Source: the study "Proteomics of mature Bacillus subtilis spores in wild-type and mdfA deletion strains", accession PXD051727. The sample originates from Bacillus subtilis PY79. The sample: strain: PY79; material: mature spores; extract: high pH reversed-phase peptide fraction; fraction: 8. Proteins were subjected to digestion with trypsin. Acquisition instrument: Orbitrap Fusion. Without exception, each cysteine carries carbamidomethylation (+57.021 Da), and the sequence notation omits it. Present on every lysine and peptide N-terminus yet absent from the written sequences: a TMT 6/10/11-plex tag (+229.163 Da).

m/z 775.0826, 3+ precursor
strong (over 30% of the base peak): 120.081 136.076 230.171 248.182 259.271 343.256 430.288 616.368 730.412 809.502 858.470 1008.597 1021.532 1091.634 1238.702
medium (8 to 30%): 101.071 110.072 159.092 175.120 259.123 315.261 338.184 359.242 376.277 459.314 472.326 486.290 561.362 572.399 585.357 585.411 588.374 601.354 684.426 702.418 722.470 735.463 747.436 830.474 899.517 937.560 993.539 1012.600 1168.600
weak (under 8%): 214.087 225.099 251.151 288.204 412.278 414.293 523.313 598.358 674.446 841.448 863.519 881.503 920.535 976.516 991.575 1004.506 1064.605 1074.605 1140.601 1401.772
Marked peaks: y1 +R = 175.120, y2 +L = 288.204, y3 +A = 359.242, y4 +L = 472.326, y5 +L = 585.411, y6 +H = 722.470, y7 +S = 809.502, y8 +Q = 937.560, y9 +A = 1008.597, b1 +I = 343.256, b2 +S = 430.288, b3 +W = 616.368, b4 +N = 730.412, b5 +Q = 858.470, b6 +Y = 1021.532, b7 +F = 1168.600, y8-NH3 = 920.535, y9-NH3 = 991.575, y10-CH4SO = 1091.634, y11-CH4SO = 1238.702, y12-CH4SO = 1401.772, b2-H2O = 412.278, b3-H2O = 598.358, b5-NH3 = 841.448, b6-NH3 = 1004.506, a1 = 315.261, a3 = 588.374, a4 = 702.418, a5 = 830.474, a6 = 993.539, a7 = 1140.601, SH internal = 225.099, HL internal = 251.151, SHL internal = 338.184, Imm-Q = 101.071, Imm-H = 110.072, Imm-F = 120.081, Imm-Y = 136.076, Imm-W = 159.092, whole tag = 230.171
Proposed peptides:
1. ISWNQYFM[+15.9949]AQSHLLALR [0.90]
Elemental formula: C104[13C]4H164N27[15N]O27S
Monoisotopic mass: 2322.2146 Da
Explained intensity: 72%
Protein: ComE operon protein 2 (comEB, P32393)
Neutral mass: 2322.226 Da
Apparently also in the isolation window: QQVVSQLVQGVQYLM[+15.9949]K, 3+, precursor 774.77. Ions: y1 = 376.277, b2 = 486.290, y2 = 523.313, b3 = 585.357, b4 = 684.426, b6 = 899.517, b7 = 1012.600